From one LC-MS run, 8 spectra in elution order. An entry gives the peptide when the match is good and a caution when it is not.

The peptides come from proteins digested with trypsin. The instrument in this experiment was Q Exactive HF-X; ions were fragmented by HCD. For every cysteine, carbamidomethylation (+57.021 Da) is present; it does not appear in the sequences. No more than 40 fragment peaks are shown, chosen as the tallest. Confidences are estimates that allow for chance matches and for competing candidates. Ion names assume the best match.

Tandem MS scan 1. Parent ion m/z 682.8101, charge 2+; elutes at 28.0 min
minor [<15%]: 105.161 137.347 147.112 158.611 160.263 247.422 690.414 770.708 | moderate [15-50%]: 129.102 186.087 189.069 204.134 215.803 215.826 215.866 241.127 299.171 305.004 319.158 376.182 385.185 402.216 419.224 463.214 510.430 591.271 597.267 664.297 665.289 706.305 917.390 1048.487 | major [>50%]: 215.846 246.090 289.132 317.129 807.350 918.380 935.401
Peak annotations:
147.112 → y1
419.224 → y5
591.271 → y7
706.305 → y8
807.350 → y9
935.401 → y10
1048.487 → y11
189.069 → b2
246.090 → b3
317.129 → b4
129.102 → y1-H2O
917.390 → y10-H2O
918.380 → y10-NH3
289.132 → a4
186.087 → internal-GGA
299.171 → internal-GGAI
Proposed sequence: MGGAIQTDGDGGSAK, probability 0.99

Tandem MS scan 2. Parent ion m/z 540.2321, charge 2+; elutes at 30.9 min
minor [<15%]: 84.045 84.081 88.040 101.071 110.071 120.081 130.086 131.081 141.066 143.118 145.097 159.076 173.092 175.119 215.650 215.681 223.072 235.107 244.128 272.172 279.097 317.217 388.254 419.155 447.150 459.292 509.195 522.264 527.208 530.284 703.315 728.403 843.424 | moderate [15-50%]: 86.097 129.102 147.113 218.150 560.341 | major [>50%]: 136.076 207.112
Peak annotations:
175.119 → y1
703.315 → y5
159.076 → b2
141.066 → b2-H2O
131.081 → a2
84.045 → Imm-E-H2O
88.040 → Imm-D
110.071 → Imm-H
120.081 → Imm-F
Proposed sequence: SAAM[Oxidation]FDEHR, probability 0.45

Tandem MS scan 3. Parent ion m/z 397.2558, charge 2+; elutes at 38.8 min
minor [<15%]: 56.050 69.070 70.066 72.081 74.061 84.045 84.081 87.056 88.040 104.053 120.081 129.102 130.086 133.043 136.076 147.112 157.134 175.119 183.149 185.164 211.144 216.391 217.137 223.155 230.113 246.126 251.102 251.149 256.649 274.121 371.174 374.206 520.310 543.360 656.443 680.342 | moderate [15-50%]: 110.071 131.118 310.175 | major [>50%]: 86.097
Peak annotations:
175.119 → y1
543.360 → y5
656.443 → y6
251.149 → b2
223.155 → a2
86.097 → Imm-L/I
110.071 → Imm-H
Proposed sequence: HLLAALR, probability 0.35

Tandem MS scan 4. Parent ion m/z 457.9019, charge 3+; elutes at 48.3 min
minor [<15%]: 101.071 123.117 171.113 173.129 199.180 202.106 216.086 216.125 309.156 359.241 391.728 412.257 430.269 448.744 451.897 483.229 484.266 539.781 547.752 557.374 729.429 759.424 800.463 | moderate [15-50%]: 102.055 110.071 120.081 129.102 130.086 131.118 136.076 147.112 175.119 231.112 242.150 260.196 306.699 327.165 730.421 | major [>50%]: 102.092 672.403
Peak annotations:
147.112 → y1
260.196 → y2
759.424 → y6
448.744 → y7++
484.266 → y8++
129.102 → y1-H2O
130.086 → y1-NH3
539.781 → y9-H2O++
483.229 → b8-H2O++
547.752 → b9-H2O++
101.071 → a1
451.897 → parent-H2O+++
102.055 → Imm-E
110.071 → Imm-H
120.081 → Imm-F
Proposed sequence: QFEAHLQEELK, probability 0.90

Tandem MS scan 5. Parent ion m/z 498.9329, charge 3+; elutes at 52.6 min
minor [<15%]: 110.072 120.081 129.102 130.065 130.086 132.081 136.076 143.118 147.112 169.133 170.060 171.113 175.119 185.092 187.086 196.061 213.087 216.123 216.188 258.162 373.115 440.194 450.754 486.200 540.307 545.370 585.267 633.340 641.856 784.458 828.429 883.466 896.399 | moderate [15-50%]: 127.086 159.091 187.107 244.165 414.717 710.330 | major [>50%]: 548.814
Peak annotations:
175.119 → y1
450.754 → y8++
548.814 → y10++
641.856 → y11++
213.087 → b2
883.466 → y8-NH3
633.340 → y11-NH3++
185.092 → a2
159.091 → Imm-W
Proposed sequence: DPWPVSTGNRPLR, probability 0.85

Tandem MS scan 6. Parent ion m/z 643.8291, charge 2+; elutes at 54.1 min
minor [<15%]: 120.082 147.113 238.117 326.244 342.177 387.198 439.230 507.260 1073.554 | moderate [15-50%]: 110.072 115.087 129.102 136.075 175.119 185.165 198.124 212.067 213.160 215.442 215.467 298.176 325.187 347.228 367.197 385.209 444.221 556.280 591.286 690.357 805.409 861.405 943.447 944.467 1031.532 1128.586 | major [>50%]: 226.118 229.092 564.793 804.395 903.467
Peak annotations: no assignments
Proposed sequence: not identified

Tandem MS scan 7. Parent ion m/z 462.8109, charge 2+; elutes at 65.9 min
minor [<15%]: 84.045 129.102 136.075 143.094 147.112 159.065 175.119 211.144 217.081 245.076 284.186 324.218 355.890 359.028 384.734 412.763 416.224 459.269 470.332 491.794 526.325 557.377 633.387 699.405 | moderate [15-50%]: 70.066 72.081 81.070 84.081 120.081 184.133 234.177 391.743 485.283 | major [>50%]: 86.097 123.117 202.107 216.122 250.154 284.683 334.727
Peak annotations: no assignments
Proposed sequence: unassigned

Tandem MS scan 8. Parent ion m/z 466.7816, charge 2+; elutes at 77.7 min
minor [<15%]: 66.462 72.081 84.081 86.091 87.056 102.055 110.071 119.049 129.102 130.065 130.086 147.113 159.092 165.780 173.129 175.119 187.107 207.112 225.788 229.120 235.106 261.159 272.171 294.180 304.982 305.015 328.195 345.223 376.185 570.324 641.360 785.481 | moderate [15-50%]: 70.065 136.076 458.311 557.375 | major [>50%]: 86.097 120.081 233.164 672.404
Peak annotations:
175.119 → y1
345.223 → y3
458.311 → y4
557.375 → y5
672.404 → y6
785.481 → y7
261.159 → b2
376.185 → b3
328.195 → y3-NH3
570.324 → b5-H2O
233.164 → a2
229.120 → internal-ID
72.081 → Imm-V
86.097 → Imm-L/I
120.081 → Imm-F
Proposed sequence: FIDVLGLR, probability 0.95